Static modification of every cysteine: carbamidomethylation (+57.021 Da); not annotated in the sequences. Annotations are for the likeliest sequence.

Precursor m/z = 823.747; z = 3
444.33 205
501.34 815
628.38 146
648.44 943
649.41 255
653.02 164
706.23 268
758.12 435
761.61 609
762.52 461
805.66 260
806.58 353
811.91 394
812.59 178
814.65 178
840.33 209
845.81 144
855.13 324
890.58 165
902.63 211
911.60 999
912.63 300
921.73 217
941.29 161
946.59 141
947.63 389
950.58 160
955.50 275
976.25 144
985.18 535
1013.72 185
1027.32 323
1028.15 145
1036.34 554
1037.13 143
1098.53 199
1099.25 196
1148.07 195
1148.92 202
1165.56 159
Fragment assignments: {"y4": 444.33, "y5 +G": 501.34, "y6 +F": 648.44, "y7 +L": 761.61, "y8 +Q(deam)": 890.58, "y9 +G": 947.63, "y12^2 +QQT": 653.02, "y14^2 +PL": 758.12, "y17^2 +PDD": 921.73, "y20^2 +N(deam)GG": 1036.34, "b7": 628.38, "b9 +PD": 840.33, "b10 +D": 955.50, "b12 +PL": 1165.56, "b17^2": 855.13, "b18^2 +L": 911.60, "b19^2 +F": 985.18, "b20^2 +G": 1013.72, "b22^2 +GL": 1098.53, "b23^2 +V": 1148.07, "b18-H2O^2": 902.63, "b19-H2O^2": 976.25, "y6 isotope": 649.41}
Proposed sequence: GLDLN(deam)GGPDDPLQQTGQ(deam)LFGGLVR 35%; GLDLN(deam)GGPDDPLQQ(deam)TGQLFGGLVR 25%; GLDLN(deam)GGPDDPLQ(deam)QTGQLFGGLVR 20%
From protein: Band 3 anion transport protein (SLC4A1, P02730); Residues: 361-384; Precursor neutral mass: 2468.219 Da

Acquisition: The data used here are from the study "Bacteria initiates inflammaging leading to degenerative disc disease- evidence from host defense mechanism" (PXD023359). Material from Homo sapiens was analysed. Sample conditions: clinical group: degenerated disc. Cleavage enzyme: trypsin. Note that the data were acquired on LTQ Orbitrap Velos with CID fragmentation. Fragment m/z values are accurate only to about 0.5.